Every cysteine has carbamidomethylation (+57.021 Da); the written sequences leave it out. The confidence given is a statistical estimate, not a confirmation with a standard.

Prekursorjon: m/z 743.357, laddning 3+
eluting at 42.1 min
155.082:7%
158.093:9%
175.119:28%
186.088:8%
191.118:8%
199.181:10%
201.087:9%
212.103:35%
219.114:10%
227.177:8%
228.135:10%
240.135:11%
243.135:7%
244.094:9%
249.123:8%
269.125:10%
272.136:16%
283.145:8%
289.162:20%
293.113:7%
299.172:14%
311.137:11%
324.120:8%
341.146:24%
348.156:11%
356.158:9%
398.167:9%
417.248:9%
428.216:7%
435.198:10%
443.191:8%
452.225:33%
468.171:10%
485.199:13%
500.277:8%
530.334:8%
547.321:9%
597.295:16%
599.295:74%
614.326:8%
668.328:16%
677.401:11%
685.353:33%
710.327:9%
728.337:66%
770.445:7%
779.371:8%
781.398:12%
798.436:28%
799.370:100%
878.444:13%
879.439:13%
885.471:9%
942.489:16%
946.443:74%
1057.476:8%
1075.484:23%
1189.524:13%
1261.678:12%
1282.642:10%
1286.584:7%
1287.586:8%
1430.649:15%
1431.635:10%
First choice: KEELNAISGPNEFAEFYNR (secure)
Modifications: none | Cleavages seen: 14 of 18 | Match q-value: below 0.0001 | From protein: Splicing factor 3A subunit 3 (SF3A3, Q12874) | Neutral mass: 2227.049 Da | Stretches of unproven order: K1-L4, N5-A6
Marked peaks:
155.08  int GP
158.09  y(1)-NH3
175.12  y(1)
186.09  int NA
191.12  int FA-CO
201.09  int AE
212.10  int PN
219.11  int FA
228.14  int LN
240.14  b(2)-H2O
243.14  int EL
244.09  int NE
269.13  int GPN
272.14  y(2)-NH3
283.15  int FY-CO
289.16  y(2)
299.17  int LNA
311.14  int FY
341.15  int PNE
348.16  int EFA
356.16  y(5)-NH3 2+
398.17  int GPNE
428.22  int ELNA
435.20  y(3)-NH3
452.23  y(3)
500.28  b(4)
597.30  b(5)-NH3
599.30  y(4)
668.33  b(6)-NH3
685.35  b(6)
710.33  y(5)-H2O
728.34  y(5)
770.45  a(7)
798.44  b(7)
799.37  y(6)
885.47  b(8)
942.49  b(9)
946.44  y(7)
1057.48  y(8)-H2O
1075.48  y(8)
1189.52  y(9)
1282.64  b(12)
1286.58  y(10)
1287.59  y(10) 13C
1430.65  y(12)

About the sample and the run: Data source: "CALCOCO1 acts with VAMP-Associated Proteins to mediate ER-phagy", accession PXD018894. The biological source of the sample is Homo sapiens. The protein sample was treated with trypsin for digestion. How were the spectra acquired? On Q Exactive, using HCD.